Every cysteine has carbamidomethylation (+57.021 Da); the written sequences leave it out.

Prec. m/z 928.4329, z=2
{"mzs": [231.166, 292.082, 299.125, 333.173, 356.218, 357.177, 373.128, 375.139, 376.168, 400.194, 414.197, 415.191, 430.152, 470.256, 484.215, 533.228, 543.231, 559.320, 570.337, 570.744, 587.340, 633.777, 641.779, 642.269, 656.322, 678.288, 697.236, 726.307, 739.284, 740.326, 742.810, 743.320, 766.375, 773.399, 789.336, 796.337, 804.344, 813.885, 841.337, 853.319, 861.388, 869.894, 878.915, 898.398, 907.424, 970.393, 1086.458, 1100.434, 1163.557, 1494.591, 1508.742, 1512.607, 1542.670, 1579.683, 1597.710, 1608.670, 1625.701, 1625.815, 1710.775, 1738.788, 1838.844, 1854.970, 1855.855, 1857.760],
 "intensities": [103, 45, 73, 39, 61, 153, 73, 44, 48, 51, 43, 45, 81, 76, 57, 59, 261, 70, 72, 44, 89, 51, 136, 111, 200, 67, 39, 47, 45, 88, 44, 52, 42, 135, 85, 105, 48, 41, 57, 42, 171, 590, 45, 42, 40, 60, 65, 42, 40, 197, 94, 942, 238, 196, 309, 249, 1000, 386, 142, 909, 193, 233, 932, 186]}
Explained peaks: 231.166 = y2+ +LV, 587.340 = y5+ +NEL, 773.399 = y7+ +GE, 1625.815 = y14+, 484.215 = b4+, 726.307 = b6+ +NQ, 841.337 = b7+ +D, 970.393 = b8+ +E, 570.744 = b10++ +IG, 1512.607 = b13+ +ENE, 1625.701 = b14+ +L, 1738.788 = b15+ +L, 869.894 = b15++, 533.228 = b9-H2O++, 1494.591 = b13-H2O+, 1608.670 = b14-NH3+, 804.344 = b14-H2O++, 861.388 = b15-NH3++, 1597.710 = a14+, 1710.775 = a15+, 1855.855 = precursor+, 356.218 = int ELL, 357.177 = int NEL, 414.197 = int IGEN, 430.152 = int GENE, 470.256 = int NELL, 740.326 = int PRNQDE
Assignment: DDPRNQDEIGENELLV
Reliability: near certain
Also possible: none close
Modifications: none
Calculated monoisotopic mass: 1854.8595 Da
Matched intensity: 68%
Cleavages seen: 11 of 15
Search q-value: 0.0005
Order not shown by the fragments: P3-R4, N5-Q6, N12-E13

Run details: The proteins underwent trypsin digestion.